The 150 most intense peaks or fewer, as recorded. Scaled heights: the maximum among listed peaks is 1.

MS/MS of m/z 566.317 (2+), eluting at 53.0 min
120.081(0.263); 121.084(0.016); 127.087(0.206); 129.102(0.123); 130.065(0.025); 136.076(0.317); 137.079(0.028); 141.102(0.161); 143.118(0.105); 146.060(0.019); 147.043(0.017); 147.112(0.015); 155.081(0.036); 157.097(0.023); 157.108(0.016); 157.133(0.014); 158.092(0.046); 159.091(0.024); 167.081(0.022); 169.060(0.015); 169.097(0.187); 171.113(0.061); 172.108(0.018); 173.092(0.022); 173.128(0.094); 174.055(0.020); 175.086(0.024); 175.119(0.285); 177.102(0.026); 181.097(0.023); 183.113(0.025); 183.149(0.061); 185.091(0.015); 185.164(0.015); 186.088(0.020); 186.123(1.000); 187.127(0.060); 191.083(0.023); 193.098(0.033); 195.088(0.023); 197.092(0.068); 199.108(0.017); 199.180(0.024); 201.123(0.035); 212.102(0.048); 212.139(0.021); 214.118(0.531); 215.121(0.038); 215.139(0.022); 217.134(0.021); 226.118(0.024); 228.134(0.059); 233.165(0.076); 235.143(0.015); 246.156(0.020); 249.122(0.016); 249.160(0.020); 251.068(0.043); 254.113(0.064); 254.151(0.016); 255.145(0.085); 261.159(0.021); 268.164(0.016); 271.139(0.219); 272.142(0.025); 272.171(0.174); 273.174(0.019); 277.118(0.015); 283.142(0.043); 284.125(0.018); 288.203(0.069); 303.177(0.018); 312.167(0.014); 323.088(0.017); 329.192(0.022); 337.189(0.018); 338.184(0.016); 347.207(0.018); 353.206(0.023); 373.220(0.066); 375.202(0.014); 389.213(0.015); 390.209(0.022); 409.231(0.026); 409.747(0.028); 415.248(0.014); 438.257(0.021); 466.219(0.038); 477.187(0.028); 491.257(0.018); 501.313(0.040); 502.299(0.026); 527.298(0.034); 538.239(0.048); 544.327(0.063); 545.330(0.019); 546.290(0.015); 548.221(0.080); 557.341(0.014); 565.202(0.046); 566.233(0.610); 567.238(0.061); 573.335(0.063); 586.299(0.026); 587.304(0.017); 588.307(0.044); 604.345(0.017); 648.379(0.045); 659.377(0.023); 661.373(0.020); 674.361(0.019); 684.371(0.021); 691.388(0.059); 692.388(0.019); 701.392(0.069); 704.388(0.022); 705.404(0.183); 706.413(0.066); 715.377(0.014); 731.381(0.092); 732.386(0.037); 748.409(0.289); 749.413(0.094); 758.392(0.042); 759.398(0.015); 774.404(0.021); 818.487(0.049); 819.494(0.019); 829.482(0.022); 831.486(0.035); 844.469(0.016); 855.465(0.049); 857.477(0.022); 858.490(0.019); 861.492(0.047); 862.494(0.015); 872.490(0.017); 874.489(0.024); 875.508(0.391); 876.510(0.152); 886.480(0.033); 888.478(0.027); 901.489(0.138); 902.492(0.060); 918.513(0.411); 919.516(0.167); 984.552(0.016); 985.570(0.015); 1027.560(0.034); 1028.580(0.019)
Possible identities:
* NVGLGFK[Carbamyl]TPR - 90%
Theoretical neutral mass: 1130.6196 Da; Explained intensity: 50%; Bond coverage: 8 of 9; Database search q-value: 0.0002; Protein match: Small ribosomal subunit protein uS17 (PTSG_11681, F2TY99); Residues: 37-46; Species: Salpingoeca rosetta; Stretches of unproven order: N1-V2
Annotated peaks: 175.119 is y1 | 272.171 is y2 | 373.220 is y3 | 691.388 is y5 | 748.409 is y6 | 861.492 is y7 | 918.513 is y8 | 214.118 is b2 | 271.139 is b3 | 588.307 is b6 | 157.108 is y1-H2O | 158.092 is y1-NH3 | 255.145 is y2-NH3 | 527.298 is y4-NH3 | 674.361 is y5-NH3 | 337.189 is y5-H2O 2+ | 731.381 is y6-NH3 | 844.469 is y7-NH3 | 901.489 is y8-NH3 | 197.092 is b2-NH3 | 254.113 is b3-NH3 | 186.123 is a2 | 129.102 is internal-VG-CO | 143.118 is internal-GL-CO | 157.097 is internal-VG | 171.113 is internal-GL | 181.097 is internal-TP-H2O | 199.108 is internal-TP | 228.134 is internal-GLG | 375.202 is internal-GLGF | 120.081 is F immonium | 121.084 is F immonium 13C | 187.127 is a2 13C | 215.121 is b2 13C | 272.142 is b3 13C | 273.174 is y2 13C | 692.388 is y5 13C | 732.386 is y6-NH3 13C | 749.413 is y6 13C | 862.494 is y7 13C | 902.492 is y8-NH3 13C | 919.516 is y8 13C

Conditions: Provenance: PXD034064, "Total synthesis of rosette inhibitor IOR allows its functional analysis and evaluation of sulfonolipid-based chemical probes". Proteins were subjected to digestion with trypsin.